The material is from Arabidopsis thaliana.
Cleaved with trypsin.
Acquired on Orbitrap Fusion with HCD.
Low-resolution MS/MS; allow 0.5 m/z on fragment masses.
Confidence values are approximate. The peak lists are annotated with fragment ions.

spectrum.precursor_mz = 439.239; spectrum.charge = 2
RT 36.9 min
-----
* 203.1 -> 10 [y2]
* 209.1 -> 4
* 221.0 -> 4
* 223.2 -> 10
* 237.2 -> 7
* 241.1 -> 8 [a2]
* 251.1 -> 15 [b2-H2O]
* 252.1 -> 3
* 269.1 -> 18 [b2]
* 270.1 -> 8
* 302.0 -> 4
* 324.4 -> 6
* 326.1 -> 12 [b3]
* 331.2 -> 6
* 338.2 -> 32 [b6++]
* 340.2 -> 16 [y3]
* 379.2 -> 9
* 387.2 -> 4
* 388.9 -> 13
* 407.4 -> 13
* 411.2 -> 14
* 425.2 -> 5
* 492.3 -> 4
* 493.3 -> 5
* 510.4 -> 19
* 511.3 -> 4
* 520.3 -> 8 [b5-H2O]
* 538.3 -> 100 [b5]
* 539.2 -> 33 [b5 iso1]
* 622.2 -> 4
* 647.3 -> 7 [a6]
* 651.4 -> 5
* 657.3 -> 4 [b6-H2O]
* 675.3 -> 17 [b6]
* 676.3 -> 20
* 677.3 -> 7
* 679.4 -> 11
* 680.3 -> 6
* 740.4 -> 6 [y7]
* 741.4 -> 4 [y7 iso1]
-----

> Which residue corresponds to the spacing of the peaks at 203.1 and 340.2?
The gap comes to 137.1. The residue that fits is histidine (H), residue mass 137.1.

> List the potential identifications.
- HMGIVHLA	confident

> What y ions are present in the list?
y2, y3 and y7.

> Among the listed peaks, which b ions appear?
b2, b3, b5 and b6.

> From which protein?
Protein NAP1 (NAP1, Q5S2C4), residues 882 to 889 (other genes whose proteins hold it: 3).

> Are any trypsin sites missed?
No.